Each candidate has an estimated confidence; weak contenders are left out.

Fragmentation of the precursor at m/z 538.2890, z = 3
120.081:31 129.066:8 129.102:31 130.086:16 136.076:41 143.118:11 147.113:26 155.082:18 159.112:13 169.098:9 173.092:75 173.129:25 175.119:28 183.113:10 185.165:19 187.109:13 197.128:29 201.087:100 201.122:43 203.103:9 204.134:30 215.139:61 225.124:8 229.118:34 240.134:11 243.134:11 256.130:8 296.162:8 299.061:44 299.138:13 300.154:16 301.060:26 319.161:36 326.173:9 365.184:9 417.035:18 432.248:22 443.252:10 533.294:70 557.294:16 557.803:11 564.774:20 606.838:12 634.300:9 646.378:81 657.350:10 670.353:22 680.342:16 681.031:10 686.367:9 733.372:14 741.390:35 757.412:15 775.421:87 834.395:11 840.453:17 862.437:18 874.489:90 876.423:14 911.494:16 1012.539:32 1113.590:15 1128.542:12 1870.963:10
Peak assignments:
- 147.11: y1 +K
- 533.29: y5
- 670.35: y6 +H
- 741.39: y7 +A
- 840.45: y8 +V
- 911.49: y9 +A
- 1012.54: y10 +T
- 1113.59: y11 +T
- 557.29: y11^2+
- 606.84: y12^2+ +V
- 243.13: b2 +EI
- 129.10: y1-H2O
- 130.09: y1-NH3
- 225.12: b2-H2O
- 296.16: b3-H2O
- 215.14: a2
What it could be:
  EIASVTTAVAHGDLTK, probability 0.99
Modifications: none
Elemental formula: C69H117N19O25
Explained intensity: 25%
Backbone bonds with an ion: 10 of 15
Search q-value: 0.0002
Order taken from the database: E1-I2, A3-S4, G12-T15

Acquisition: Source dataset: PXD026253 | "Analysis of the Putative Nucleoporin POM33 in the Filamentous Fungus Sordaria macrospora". The sample is from Sordaria macrospora. The sample: material: mycelium; medium: biomalt maize medium (BMM), liquid; time: 3 days growth; extract: anti-TagRFP-T pulldown, in-gel tryptic digest. The protein sample was treated with trypsin for digestion. What were the spectra measured on? Q Exactive HF. The software merged each recognised isotope cluster into one peak at charge 1.